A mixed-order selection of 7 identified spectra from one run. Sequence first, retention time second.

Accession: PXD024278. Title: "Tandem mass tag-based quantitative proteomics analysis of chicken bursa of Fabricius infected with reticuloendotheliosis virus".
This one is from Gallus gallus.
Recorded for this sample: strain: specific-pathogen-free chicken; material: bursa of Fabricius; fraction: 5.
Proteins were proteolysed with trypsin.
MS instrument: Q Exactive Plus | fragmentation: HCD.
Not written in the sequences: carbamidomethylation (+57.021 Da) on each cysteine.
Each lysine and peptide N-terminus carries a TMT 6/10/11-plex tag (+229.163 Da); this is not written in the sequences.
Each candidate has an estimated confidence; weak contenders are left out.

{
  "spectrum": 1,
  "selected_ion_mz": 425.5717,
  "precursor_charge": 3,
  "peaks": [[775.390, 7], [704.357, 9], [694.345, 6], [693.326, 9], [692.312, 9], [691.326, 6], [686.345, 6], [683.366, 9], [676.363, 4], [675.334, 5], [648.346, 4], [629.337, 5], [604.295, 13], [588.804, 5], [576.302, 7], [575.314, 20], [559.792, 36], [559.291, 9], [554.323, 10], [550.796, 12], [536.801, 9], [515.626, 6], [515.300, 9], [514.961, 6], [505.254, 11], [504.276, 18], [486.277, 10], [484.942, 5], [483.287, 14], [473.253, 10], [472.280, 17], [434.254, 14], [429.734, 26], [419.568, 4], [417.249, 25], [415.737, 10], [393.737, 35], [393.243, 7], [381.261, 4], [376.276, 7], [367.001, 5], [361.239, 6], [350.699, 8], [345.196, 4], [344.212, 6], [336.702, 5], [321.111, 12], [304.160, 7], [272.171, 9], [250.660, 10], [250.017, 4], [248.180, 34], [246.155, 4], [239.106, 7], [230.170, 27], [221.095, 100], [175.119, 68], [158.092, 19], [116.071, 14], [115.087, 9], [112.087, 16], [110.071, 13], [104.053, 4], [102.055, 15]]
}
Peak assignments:
immonium E	102.055
immonium R-NH3	112.087
y1-NH3	158.092
y1	175.119
cleaved tag	230.170
b2(2+)	250.660
y2	304.160
b1	344.212
b4(2+)	350.699
y3	417.249
precursor-H2O(3+)	419.568
b6(2+)	429.734
b2-NH3	483.287
b7(2+)	486.277
y4	504.276
b8(2+)	550.796
b3-NH3	554.323
y5	575.314
b4-NH3	683.366
y6-H2O	686.345
y6	704.357
y7	775.390
Assignment: NRAEASLER
Confidence: 99%
RT (min): 8.0

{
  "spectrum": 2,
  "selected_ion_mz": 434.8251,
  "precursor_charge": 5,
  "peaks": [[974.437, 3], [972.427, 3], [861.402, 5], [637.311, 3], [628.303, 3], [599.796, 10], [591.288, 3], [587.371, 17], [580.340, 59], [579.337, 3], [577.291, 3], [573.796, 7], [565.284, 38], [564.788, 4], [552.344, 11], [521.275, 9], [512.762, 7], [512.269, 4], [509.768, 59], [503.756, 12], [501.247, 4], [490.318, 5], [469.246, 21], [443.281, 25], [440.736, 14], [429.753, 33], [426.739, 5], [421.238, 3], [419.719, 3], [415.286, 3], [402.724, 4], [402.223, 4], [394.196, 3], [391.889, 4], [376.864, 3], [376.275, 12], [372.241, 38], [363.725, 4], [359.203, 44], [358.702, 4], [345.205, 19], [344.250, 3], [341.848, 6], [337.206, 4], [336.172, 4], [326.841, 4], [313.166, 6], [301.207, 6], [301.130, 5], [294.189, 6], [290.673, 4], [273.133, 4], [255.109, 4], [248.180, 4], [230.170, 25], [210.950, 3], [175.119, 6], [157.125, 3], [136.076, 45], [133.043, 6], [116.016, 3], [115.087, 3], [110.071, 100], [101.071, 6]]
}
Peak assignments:
immonium Q	101.071
immonium H	110.071
immonium C(cam)	133.043
immonium Y	136.076
cleaved tag	230.170
internal HY-CO	273.133
b4(2+)	290.673
y3(2+)	294.189
internal HY	301.130
b1	301.207
b7(3+)	313.166
a2	344.250
b5(2+)	359.203
y4-NH3(2+)	363.725
b2	372.241
y1	376.275
a3	415.286
y5-NH3(2+)	421.238
y5(2+)	429.753
b6(2+)	440.736
b3	443.281
b7(2+)	469.246
y2	490.318
b8-H2O(2+)	503.756
y6(2+)	509.768
b8(2+)	512.762
a4	552.344
y7-H2O(2+)	564.788
y7-NH3(2+)	565.284
y7(2+)	573.796
b4	580.340
y3	587.371
y9-NH3(2+)	637.311
Assignment: AAAHHYGSQCDRPNK
Confidence: 99%
RT (min): 7.2

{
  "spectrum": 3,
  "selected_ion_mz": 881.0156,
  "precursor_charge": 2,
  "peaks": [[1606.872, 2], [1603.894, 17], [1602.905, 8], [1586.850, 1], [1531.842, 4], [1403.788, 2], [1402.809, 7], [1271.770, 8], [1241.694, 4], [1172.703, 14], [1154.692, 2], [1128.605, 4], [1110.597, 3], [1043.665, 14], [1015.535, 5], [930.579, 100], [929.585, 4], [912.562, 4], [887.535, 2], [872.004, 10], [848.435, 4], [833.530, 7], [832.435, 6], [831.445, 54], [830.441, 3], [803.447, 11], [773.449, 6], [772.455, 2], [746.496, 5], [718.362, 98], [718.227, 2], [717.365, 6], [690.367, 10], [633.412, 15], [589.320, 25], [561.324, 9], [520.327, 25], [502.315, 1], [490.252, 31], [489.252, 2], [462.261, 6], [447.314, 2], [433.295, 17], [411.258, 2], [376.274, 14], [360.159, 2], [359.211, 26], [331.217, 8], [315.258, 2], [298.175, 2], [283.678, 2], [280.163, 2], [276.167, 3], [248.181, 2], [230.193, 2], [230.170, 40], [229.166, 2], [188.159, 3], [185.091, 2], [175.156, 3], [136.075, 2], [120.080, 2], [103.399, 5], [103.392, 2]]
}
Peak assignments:
internal PS	185.091
cleaved tag	230.170
internal IPS-H2O	280.163
internal IPS	298.175
a1	331.217
b1	359.211
internal MVE	360.159
y1	376.274
internal IPSL	411.258
y2	433.295
a2	462.261
b2	490.252
y3-H2O	502.315
y3	520.327
a3	561.324
b3	589.320
y4	633.412
a4	690.367
b4	718.362
y5	746.496
a5	803.447
b5	831.445
y6	833.530
precursor-H2O(2+)	872.004
y7-H2O	912.562
y7	930.579
b7	1015.535
y8	1043.665
b8-H2O	1110.597
b8	1128.605
y9-H2O	1154.692
y9	1172.703
b9	1241.694
y10	1271.770
y11	1402.809
Assignment: EMVEIPSLLSGK
Confidence: 99%
RT (min): 32.1

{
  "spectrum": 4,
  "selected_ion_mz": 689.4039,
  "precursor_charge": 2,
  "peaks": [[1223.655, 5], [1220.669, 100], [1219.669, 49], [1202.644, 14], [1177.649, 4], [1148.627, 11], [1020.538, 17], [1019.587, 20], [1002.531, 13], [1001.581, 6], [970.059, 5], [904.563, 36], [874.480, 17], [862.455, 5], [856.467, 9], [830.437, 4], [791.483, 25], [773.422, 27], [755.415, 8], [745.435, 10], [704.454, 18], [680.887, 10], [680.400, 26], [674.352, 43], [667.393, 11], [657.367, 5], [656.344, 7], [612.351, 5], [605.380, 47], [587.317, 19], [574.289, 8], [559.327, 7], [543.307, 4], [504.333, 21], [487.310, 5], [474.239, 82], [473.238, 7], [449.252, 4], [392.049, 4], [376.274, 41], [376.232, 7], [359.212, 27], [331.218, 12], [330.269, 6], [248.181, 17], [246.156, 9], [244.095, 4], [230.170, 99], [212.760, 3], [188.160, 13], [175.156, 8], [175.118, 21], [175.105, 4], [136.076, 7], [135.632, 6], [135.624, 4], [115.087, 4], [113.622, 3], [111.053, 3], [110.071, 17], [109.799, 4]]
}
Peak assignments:
cleaved tag	230.170
a1	331.218
b1	359.212
y1	376.274
b2	474.239
y2-NH3	487.310
y2	504.333
a3	559.327
b3	587.317
y3	605.380
b4-H2O	656.344
b4	674.352
precursor-H2O(2+)	680.400
precursor-NH3(2+)	680.887
y4	704.454
b5-H2O	755.415
b5	773.422
y5	791.483
b6-H2O	856.467
b6	874.480
y6	904.563
y7-H2O	1001.581
b7	1002.531
y7	1019.587
Assignment: EDLSVTQK
Confidence: 99%
RT (min): 16.8

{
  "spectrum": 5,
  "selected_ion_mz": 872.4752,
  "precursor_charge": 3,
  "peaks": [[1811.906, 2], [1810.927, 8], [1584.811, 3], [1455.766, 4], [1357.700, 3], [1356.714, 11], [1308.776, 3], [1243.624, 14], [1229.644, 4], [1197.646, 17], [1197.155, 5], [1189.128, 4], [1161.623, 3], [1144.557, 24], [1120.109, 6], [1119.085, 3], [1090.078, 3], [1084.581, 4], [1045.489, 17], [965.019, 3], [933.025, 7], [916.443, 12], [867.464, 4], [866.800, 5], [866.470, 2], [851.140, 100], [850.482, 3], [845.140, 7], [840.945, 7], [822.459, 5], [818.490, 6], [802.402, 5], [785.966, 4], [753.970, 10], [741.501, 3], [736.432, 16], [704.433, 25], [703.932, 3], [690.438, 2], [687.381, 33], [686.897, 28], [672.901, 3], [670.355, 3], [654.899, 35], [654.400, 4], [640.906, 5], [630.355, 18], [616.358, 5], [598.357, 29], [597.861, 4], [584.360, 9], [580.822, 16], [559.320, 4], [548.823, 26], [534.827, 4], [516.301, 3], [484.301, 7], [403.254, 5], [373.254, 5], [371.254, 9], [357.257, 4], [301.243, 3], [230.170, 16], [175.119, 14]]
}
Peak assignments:
y1	175.119
cleaved tag	230.170
y3	373.254
b3(2+)	403.254
b5(2+)	516.301
y5	559.320
b6(2+)	580.822
internal KPE	584.360
b7(2+)	630.355
y6-NH3	670.355
b8(2+)	686.897
y6	687.381
b9(2+)	736.432
b3-CH4SO	741.501
b10(2+)	785.966
y7	802.402
b11(2+)	850.482
precursor-CH4SO(3+)	851.140
precursor-H2O(3+)	866.470
precursor-NH3(3+)	866.800
y8	916.443
b13(2+)	965.019
y9	1045.489
y17(2+)	1084.581
y18(2+)	1120.109
y10	1144.557
y11	1243.624
y12	1356.714
y13	1455.766
y14	1584.811
y16	1810.927
Assignment: M(ox)AKPEEVLVVENDQGEVVR
Confidence: 99%
RT (min): 22.0

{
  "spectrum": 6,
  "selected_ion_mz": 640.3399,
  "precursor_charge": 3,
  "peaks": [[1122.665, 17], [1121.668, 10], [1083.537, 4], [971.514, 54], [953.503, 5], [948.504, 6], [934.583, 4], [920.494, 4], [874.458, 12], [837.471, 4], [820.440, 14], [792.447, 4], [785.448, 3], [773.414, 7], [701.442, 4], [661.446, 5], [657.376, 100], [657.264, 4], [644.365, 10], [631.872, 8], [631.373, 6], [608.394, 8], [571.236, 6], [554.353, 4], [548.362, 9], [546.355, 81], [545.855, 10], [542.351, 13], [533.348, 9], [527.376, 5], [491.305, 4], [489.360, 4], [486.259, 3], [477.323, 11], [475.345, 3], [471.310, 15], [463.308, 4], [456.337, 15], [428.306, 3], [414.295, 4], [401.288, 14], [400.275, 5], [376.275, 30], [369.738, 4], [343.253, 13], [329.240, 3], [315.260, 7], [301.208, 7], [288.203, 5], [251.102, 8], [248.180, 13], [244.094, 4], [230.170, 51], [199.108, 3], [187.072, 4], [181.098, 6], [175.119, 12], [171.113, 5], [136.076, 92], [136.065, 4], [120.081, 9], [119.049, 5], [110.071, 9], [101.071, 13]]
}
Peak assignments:
immonium Q	101.071
immonium Y	136.076
internal PT-CO	171.113
y1	175.119
internal PT-H2O	181.098
internal AD	187.072
internal PT	199.108
cleaved tag	230.170
internal QD	244.094
y2	288.203
a1	315.260
b1	343.253
b2	400.275
y3	401.288
b3	471.310
y8(2+)	486.259
b4	542.351
internal PTEQD	571.236
y5	644.365
b5	657.376
y6	773.414
a6	792.447
b6	820.440
y7	874.458
b7	948.504
y8-H2O	953.503
y8	971.514
Assignment: IGAADYQPTEQDILR
Confidence: 99%
RT (min): 24.5

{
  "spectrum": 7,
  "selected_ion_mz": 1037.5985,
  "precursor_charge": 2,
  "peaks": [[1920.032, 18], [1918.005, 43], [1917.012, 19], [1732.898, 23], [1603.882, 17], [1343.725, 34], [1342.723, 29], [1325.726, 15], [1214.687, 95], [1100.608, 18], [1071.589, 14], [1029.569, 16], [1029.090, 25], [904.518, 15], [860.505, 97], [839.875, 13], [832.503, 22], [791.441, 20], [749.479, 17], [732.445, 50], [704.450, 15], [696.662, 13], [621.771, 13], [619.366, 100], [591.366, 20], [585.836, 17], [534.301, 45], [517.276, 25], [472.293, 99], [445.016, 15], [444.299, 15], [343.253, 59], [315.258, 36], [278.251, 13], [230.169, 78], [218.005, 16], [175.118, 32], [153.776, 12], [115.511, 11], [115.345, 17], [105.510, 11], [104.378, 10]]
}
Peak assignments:
y1	175.118
cleaved tag	230.169
a1	315.258
b1	343.253
a2	444.299
b2	472.293
y4-NH3	517.276
y4	534.301
a3	591.366
b3	619.366
a4	704.450
b4	732.445
y7	791.441
b5	860.505
y8	904.518
precursor-NH3(2+)	1029.090
b7	1071.589
y10-NH3	1100.608
y11	1214.687
y12-NH3	1325.726
y12	1342.723
y12 M+1	1343.725
Assignment: LEFIQPNVISGIPVYR
Confidence: 99%
RT (min): 34.5